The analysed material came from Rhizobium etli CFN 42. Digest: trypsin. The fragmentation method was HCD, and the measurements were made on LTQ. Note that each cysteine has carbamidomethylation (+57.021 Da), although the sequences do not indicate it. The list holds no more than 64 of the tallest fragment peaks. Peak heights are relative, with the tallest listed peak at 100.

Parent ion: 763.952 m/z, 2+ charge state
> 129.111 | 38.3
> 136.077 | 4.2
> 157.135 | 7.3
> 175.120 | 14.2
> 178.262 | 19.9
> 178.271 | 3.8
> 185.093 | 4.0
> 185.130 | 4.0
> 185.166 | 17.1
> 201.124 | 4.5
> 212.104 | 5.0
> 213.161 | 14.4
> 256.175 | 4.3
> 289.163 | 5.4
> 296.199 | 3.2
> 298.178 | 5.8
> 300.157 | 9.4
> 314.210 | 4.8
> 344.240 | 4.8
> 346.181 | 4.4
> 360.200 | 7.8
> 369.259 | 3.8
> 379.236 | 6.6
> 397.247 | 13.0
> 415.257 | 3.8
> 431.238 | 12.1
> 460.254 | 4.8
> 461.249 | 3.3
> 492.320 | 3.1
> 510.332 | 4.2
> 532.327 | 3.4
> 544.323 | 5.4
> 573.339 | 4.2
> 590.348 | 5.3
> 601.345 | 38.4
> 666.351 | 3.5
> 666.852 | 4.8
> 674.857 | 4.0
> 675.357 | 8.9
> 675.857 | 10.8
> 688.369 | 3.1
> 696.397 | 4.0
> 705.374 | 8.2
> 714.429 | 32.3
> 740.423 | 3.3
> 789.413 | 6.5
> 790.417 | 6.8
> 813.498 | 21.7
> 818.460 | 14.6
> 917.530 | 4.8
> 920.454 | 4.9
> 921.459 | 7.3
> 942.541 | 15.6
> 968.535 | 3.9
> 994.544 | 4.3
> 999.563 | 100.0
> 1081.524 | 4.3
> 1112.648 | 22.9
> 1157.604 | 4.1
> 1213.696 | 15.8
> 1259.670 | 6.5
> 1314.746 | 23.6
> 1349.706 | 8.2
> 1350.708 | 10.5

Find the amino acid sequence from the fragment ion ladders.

Precursor m/z = 763.952, charge = 2+, neutral mass = 1525.889 Da.

The y-ion series, read from the C-terminus, with a start of 19.018 (water plus a proton):
y1 175.120: +156.102 = R
y2 289.163: +114.043 = N
y3 360.200: +71.037 = A
y4 431.238: +71.038 = A
y5 544.323: +113.085 = L/I
y6 601.345: +57.022 = G
y7 714.429: +113.084 = L/I
y8 813.498: +99.069 = V
y9 942.541: +129.043 = E
y10 999.563: +57.022 = G
y11 1112.648: +113.085 = L/I
y12 1213.696: +101.048 = T
y13 1314.746: +101.050 = T
From the end of the y ladder to the whole peptide (MH+): 212.15 = a gap consistent with L/I + V

The b series is read from the N-terminus and starts from a proton (1.007):
b2 213.161: +212.154 = a gap consistent with L/I + V
b3 314.210: +101.049 = T
b4 415.257: +101.047 = T

These singly charged ions give only part of the sequence: {212.154}TTLGEVLGLAANR. L is written for L/I.

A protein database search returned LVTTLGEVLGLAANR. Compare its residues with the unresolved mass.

212.154 Da is LV, whose residues add up to 212.152.
Calculated mass 1525.883 Da; observed 1525.889 Da.

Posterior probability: 99%
Identified fragments: 175.120: y1; 289.163: y2; 360.200: y3; 431.238: y4; 544.323: y5; 601.345: y6; 714.429: y7; 813.498: y8; 942.541: y9; 999.563: y10; 1112.648: y11; 1213.696: y12; 1314.746: y13; 213.161: b2; 314.210: b3; 415.257: b4; 296.199: b3-H2O; 397.247: b4-H2O; 510.332: b5-H2O; 696.397: b7-H2O; 185.166: a2; 157.135: int LA-CO; 185.130: int LA; 201.124: int VT; 300.157: int LGE